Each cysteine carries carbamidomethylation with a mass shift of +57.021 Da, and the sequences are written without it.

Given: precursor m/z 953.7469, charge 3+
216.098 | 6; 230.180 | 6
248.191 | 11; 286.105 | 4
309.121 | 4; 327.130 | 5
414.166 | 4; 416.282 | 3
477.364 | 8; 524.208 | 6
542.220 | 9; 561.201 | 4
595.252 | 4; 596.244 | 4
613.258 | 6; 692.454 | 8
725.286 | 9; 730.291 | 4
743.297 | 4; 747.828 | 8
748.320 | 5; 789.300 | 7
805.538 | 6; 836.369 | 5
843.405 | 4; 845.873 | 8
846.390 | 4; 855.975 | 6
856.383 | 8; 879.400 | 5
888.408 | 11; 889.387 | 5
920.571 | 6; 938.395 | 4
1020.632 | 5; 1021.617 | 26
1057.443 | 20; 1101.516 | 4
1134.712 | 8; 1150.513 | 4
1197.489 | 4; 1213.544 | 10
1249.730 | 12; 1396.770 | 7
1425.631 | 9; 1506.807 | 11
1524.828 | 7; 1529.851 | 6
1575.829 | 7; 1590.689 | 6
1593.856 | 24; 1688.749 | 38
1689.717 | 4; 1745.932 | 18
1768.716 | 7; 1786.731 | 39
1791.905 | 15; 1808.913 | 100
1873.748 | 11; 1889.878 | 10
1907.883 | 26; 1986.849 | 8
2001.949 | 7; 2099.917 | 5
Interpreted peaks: 327.13 b3-H2O; 542.22 b5-H2O; 613.26 b6-H2O; 747.83 y14-H3PO4^2; 1057.44 y10; 1101.52 y21-H3PO4^2; 1150.51 y21^2; 1213.54 y11; 1425.63 y13; 1688.75 y16-H3PO4; 1768.72 y16-H2O; 1786.73 y16; 1873.75 y17; 1986.85 y18; 2001.95 y19-H3PO4; 2099.92 y19
Match: ESQNTAEIISPPS(+79.97)PDRPPHSQTSGSC (confidence 90%)
Modified residues: phosphorylation on S13
Elemental formula: C113H180N35O48PS
Intensity explained: 29%
Bond coverage: 8 of 25
Observed mass: 2858.219 Da
Cleavage: one end was not made by the enzyme

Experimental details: Organism(s): Homo sapiens. The sample was digested using trypsin. Acquired on Q Exactive HF-X. Fragment peaks have been charge-reduced to 1+ wherever their charge could be determined.